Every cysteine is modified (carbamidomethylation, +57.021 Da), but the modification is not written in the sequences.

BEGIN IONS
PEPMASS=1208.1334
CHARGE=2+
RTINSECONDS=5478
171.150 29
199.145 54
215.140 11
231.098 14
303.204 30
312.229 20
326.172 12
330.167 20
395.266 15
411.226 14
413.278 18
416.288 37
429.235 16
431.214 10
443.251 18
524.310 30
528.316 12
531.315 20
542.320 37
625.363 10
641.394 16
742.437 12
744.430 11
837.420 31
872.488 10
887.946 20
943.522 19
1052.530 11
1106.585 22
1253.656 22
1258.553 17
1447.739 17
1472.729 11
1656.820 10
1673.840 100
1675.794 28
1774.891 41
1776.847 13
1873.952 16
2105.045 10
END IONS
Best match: VVITEVTPEGHFYAQNVDLGVK, high
Modified residues: none
Chemical formula: C110H171N27O34
Bonds covered: 15 of 21
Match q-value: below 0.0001
Taxon: Bombyx mori
Precursor neutral mass: 2414.252 Da
Order not fixed by the main ion series: P8-E9, G10-H11, N16-V17, G20-K22
Matched peaks: [(303.204, "y3"), (416.288, "y4"), (531.315, "y5"), (744.430, "y7"), (872.488, "y8"), (943.522, "y9"), (1106.585, "y10"), (1253.656, "y11"), (1447.739, "y13"), (1673.840, "y15"), (837.420, "y15++"), (1774.891, "y16"), (887.946, "y16++"), (1873.952, "y17"), (1052.530, "y19++"), (199.145, "b2"), (312.229, "b3"), (413.278, "b4"), (542.320, "b5"), (641.394, "b6"), (742.437, "b7"), (1656.820, "y15-NH3"), (395.266, "b4-H2O"), (524.310, "b5-H2O"), (171.150, "a2"), (215.140, "int. IT"), (231.098, "int. TE"), (330.167, "int. TEV"), (431.214, "int. TEVT"), (443.251, "int. VITE")]

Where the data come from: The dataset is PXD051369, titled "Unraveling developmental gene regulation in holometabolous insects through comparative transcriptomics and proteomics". Material from Bombyx mori was analysed. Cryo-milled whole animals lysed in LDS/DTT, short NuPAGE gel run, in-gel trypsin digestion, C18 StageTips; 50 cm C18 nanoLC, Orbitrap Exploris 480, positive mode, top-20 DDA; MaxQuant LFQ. Sample details: material: whole animal; time: pupa, day 3 post-pupation; stage: pupa. Protease: trypsin. MS2 spectra: HCD, acquired on Orbitrap Exploris 480.